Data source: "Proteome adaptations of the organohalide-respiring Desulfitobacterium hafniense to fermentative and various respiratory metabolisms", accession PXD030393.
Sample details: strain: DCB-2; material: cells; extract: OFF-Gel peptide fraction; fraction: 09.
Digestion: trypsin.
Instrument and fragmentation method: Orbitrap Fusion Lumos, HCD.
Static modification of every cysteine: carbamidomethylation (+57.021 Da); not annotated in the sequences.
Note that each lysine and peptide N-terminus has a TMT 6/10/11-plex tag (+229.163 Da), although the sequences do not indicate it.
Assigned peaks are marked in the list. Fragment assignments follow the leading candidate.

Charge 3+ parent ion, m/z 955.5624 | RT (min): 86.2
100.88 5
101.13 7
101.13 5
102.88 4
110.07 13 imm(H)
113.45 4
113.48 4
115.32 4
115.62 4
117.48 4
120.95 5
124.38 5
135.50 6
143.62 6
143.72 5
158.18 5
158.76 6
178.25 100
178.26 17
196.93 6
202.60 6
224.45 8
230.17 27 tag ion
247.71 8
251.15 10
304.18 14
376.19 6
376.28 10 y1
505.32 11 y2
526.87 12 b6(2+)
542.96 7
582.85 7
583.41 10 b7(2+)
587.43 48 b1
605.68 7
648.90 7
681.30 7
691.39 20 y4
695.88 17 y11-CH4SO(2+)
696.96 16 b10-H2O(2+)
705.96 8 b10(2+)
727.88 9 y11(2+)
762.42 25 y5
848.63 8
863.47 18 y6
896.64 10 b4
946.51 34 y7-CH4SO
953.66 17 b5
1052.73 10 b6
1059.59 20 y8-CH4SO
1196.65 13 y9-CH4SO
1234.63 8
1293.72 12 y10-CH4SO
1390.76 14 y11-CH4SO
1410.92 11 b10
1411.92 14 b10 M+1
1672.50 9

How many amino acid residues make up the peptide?
21 residues long.

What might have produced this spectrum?
KPVLGVIGSTPPHLM(+15.99)TAGEEK
Estimated confidence: 0.99

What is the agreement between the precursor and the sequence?
The m/z should be 955.5556 in theory, so the error is +7.1 ppm.

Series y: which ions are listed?
y1, y2, y4, y5, y6 and y11.